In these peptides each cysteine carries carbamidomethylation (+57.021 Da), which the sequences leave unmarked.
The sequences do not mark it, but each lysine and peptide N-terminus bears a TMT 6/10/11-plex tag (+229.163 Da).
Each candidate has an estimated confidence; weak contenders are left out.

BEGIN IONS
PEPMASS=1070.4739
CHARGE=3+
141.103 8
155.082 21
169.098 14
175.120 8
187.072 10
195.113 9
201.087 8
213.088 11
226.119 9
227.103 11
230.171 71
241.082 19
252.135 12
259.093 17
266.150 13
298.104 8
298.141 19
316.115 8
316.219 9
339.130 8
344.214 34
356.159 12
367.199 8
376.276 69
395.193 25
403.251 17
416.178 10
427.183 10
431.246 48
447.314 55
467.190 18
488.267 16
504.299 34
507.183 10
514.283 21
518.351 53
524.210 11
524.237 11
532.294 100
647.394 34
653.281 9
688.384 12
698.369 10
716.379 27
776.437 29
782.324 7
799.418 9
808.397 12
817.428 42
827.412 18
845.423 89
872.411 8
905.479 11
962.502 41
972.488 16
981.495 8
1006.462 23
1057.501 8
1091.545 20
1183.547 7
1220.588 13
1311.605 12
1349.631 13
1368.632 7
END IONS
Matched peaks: 376.28 y1 +K, 447.31 y2 +A, 518.35 y3 +A, 647.39 y4 +E, 776.44 y5 +E, 905.48 y6 +E, 962.50 y7 +G, 1091.55 y8 +E, 1220.59 y9 +E, 1349.63 y10 +E, 872.41 y14 2+, 344.21 b1 +N, 431.25 b2 +S, 532.29 b3 +T, 716.38 b5 +PS, 845.42 b6 +E, 1057.50 b8 +PD, 514.28 b3-H2O, 698.37 b5-H2O, 827.41 b6-H2O, 1183.55 b10-H3PO4, 1311.61 b11-H3PO4, 1368.63 b12-H3PO4, 316.22 a1, 403.25 a2, 504.30 a3, 688.38 a5, 817.43 a6, 141.10 internal PA-CO, 155.08 internal GP, 169.10 internal PA, 187.07 internal EG, 195.11 internal PP, 201.09 internal AE, 213.09 internal PD, 227.10 internal EP, 241.08 internal EE-H2O, 252.14 internal GPP, 259.09 internal EE, 266.15 internal PPA, 298.10 internal EEG-H2O, 298.14 internal PAE, 316.12 internal EEG, 395.19 internal PPAE, 427.18 internal PAEE, 524.24 internal PPAEE, 653.28 internal PPAEEE, 230.17 tag ion
Interpretation: NSTPSEPDS(ph)GQGPPAEEEEGEEEAAK
Probability: 99%
Modifications: phosphorylation on S9; Calculated mass: 3208.3975 Da; Mass error: +0.7 ppm; Intensity explained: 86%; Protein match: Hepatoma-derived growth factor (Hdgf, P51859); Position in protein: 198-223; Precursor neutral mass: 3208.400 Da

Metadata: Organism: Mus musculus. Sample conditions: strain: C57BL/6J; material: pancreatic islets.